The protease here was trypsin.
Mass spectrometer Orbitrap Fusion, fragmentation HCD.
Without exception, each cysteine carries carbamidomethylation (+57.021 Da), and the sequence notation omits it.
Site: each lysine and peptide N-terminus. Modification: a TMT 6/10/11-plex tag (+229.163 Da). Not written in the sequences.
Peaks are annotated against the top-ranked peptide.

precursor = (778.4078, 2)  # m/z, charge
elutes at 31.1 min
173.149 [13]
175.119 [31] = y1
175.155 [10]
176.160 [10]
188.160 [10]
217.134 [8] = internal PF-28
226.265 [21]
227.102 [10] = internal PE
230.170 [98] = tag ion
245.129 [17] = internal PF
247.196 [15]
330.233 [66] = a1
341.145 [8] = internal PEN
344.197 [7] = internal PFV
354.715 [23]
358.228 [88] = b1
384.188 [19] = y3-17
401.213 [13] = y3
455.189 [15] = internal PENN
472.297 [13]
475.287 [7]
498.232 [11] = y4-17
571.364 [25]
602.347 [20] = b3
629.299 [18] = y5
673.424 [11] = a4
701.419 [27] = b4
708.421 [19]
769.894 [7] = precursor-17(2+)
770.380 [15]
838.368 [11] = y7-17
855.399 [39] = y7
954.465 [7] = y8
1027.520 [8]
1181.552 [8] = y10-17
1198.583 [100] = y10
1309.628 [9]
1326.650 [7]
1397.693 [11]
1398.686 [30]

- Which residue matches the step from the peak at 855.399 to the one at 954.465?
  The separation is 99.066, consistent with valine (V) at residue mass 99.068.

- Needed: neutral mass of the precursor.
  (m/z − 1.00728) × 2 = 1554.801 Da.

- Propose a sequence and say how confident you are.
    QPFVPENNPER (firm)

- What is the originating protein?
  Surfeit locus protein 1 (SURF1, Q15526), residues 214 to 224.

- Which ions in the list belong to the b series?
  b1, b3 and b4.

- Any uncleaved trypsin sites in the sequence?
  There are none.

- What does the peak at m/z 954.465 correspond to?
  The ion y8 gives the peak at m/z 954.465; it corresponds to the last 8 residues (VPENNPER), charge 1+.